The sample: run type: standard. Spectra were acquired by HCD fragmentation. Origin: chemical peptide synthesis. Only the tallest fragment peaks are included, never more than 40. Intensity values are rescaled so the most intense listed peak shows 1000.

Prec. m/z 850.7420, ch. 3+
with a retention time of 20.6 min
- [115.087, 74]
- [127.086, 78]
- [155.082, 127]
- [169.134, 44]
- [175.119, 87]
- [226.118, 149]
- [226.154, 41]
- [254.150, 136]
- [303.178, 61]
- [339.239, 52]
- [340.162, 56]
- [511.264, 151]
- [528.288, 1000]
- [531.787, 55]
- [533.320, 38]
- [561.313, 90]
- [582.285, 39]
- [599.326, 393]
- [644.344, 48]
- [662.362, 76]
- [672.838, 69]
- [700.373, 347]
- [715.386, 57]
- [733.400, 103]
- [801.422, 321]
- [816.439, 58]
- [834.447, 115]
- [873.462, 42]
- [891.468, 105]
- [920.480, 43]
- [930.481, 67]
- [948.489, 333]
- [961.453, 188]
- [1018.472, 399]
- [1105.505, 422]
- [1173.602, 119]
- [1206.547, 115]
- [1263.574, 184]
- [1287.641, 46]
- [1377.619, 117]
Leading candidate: GPVLGHTATGGPQNGTSGC(+57.02)TTAPQQR, probability 99%
Theoretical neutral mass: 2549.2041 Da
Error: +0.0 ppm
Share of listed intensity explained: 94%
Bonds covered: 20 of 25
Observed mass: 2549.204 Da
Residues whose order the peaks leave open: G1-P2, L4-H6, P12-Q13, P23-Q24
Fragment annotation: y1 +R (175.119); y2 +Q (303.178); y4 +PQ (528.288); y5 +A (599.326); y6 +T (700.373); y7 +T (801.422); y8 +C(+57.02) (961.453); y9 +G (1018.472); y10 +S (1105.505); y11 +T (1206.547); y12 +G (1263.574); y13 +N (1377.619); b2 +GP (155.082); b3 +V (254.150); b6 +LGH (561.313); b7 +T (662.362); b8 +A (733.400); b9 +T (834.447); b10 +G (891.468); b11 +G (948.489); b13 +PQ (1173.602); b14 +N (1287.641); b15(2+) +G (672.838); y4-NH3 (511.264); b8-H2O (715.386); b9-H2O (816.439); b10-H2O (873.462); b11-H2O (930.481); a2 (127.086); a3 (226.154); a6 (533.320); internal PQ (226.118); internal PQN (340.162)